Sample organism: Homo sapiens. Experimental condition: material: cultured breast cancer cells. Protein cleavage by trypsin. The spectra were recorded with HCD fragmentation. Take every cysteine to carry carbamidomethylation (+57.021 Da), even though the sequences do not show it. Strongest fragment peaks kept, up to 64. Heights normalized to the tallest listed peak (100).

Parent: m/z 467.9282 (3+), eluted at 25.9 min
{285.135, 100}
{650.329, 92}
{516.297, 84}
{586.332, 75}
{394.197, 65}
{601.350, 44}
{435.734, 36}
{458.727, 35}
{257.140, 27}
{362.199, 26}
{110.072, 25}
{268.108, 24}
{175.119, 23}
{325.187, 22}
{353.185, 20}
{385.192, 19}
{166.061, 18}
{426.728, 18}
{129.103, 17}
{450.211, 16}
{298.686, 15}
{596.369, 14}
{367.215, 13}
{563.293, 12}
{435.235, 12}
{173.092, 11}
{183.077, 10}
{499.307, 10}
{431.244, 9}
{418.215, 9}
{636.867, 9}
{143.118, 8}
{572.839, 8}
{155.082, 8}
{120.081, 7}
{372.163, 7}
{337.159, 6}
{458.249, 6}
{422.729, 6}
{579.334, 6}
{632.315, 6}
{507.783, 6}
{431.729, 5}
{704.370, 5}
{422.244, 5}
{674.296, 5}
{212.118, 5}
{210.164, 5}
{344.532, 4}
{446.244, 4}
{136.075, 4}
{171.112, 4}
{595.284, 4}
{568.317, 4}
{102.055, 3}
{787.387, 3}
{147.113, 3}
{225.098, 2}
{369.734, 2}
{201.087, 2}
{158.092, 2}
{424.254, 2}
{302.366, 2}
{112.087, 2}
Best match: EAGLVAQHPPARR
Confidence: firm
Next best: none
PTMs: none | Mass error: -0.6 ppm | Intensity explained: 31% | Protein: Protein cholesin (CHLSN, Q9BRJ6) | Species: Homo sapiens | Measured neutral mass: 1400.763 Da | Order not shown by the fragments: V5-A6, P10-R12
Interpreted peaks: 175.119 = y1, 499.307 = y4, 596.369 = y5, 298.686 = y5++, 367.215 = y6++, 431.244 = y7++, 516.297 = y9++, 572.839 = y10++, 601.350 = y11++, 636.867 = y12++, 201.087 = b2, 158.092 = y1-NH3, 579.334 = y5-NH3, 422.729 = y7-NH3++, 458.249 = y8-NH3++, 507.783 = y9-NH3++, 183.077 = b2-H2O, 353.185 = b4-H2O, 102.055 = a1, 173.092 = a2, 110.072 = H immonium, 112.087 = R-NH3 immonium